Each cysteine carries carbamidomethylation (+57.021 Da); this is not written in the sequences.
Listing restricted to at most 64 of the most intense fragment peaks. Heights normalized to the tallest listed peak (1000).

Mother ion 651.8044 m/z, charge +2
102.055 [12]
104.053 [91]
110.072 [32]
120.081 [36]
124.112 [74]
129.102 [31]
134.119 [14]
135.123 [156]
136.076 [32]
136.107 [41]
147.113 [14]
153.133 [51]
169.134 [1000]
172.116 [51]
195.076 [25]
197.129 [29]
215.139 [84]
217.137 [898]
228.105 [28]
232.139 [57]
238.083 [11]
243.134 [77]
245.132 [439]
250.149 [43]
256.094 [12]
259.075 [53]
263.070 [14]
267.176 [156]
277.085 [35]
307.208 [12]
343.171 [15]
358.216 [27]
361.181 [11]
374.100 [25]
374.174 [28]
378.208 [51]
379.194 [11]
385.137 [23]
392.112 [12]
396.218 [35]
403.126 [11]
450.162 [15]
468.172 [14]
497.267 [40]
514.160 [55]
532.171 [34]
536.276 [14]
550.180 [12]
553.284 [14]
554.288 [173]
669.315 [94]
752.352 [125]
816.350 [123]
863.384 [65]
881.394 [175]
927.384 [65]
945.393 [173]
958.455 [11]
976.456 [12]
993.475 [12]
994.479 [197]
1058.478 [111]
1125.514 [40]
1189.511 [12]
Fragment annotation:
  153.133 y1 +K(+6.02)
  267.176 y2 +N
  396.218 y3 +E
  497.267 y4 +T
  554.288 y5 +G
  669.315 y6 +D
  816.350 y7 +M(+15.99)
  945.393 y8 +E
  1058.478 y9 +I
  1189.511 y10 +M
  245.132 b2 +LM
  358.216 b3 +I
  135.123 y1-H2O
  136.107 y1-NH3
  250.149 y2-NH3
  378.208 y3-H2O
  379.194 y3-NH3
  536.276 y5-H2O
  752.352 y7-CH4SO
  881.394 y8-CH4SO
  927.384 y8-H2O
  994.479 y9-CH4SO
  1125.514 y10-CH4SO
  217.137 a2
  215.139 internal IE-CO
  243.134 internal IE
  259.075 internal EM(+15.99)-H2O
  263.070 internal M(+15.99)D
  277.085 internal EM(+15.99)
  374.100 internal EM(+15.99)D-H2O
  374.174 internal MIE
  392.112 internal EM(+15.99)D
  102.055 immonium E
  104.053 immonium M
Candidate: LMIEM(+15.99)DGTENK(+6.02) (prob. 0.99)
Modifications: oxidation on M5 and a heavy SILAC label on K11; Calculated monoisotopic mass: 1301.5939 Da; Precursor error: +0.3 ppm; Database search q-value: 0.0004; Neutral mass: 1301.594 Da

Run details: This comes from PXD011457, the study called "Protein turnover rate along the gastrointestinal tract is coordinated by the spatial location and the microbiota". The material is from Mus musculus. The sample: treatment: germ-free. The sample was digested using trypsin. Peptide fragmentation: HCD.